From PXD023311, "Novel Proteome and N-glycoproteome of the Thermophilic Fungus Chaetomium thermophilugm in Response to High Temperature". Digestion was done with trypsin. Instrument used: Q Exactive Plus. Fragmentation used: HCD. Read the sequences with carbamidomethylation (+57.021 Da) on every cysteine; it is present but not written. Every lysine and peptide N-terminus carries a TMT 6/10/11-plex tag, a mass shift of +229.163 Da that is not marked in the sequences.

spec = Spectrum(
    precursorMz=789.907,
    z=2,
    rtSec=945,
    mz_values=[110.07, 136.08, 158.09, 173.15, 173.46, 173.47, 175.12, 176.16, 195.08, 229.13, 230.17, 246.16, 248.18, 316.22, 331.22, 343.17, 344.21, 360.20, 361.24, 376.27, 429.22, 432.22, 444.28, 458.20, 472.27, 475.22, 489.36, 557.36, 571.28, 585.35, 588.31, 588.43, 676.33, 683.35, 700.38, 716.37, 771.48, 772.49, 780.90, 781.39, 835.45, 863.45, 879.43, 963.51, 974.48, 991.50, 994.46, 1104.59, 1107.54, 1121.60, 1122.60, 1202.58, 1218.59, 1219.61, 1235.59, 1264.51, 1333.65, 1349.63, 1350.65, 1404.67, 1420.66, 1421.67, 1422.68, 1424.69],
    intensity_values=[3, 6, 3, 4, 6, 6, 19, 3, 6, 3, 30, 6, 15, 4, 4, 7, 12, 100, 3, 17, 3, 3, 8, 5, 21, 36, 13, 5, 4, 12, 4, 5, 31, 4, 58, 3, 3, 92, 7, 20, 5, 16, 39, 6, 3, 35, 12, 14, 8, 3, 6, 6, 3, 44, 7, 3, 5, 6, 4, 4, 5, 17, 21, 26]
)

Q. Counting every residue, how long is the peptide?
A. Residues: 11.

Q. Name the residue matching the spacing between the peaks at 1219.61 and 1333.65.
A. The distance between the peaks is 114.04, which fits the residue mass of asparagine (N), 114.04.

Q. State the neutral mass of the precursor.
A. Multiplying (m/z − 1.00728) by 2 gives a neutral mass of 1577.799 Da.

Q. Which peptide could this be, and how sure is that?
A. NQIDYQIN[+0.9840]NAR - 99%

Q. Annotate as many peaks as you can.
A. immonium Y (136.08), y1-NH3 (158.09), y1 (175.12), y2-NH3 (229.13), whole tag (230.17), y2 (246.16), a1 (316.22), y3-NH3 (343.17), b1 (344.21), y3 (360.20), a2 (444.28), y4-NH3 (458.20), b2 (472.27), y4 (475.22), a3 (557.36), y5-NH3 (571.28), b3 (585.35), y5 (588.31), b4-NH3 (683.35), b4 (700.38), y6 (716.37), precursor-H2O^2 (780.90), precursor-NH3^2 (781.39), a5 (835.45), b5 (863.45), y7 (879.43), a6 (963.51), b6-NH3 (974.48), b6 (991.50), y8 (994.46), b7 (1104.59), y9 (1107.54), b8-NH3 (1202.58), b8 (1219.61), y10 (1235.59), b9 (1333.65)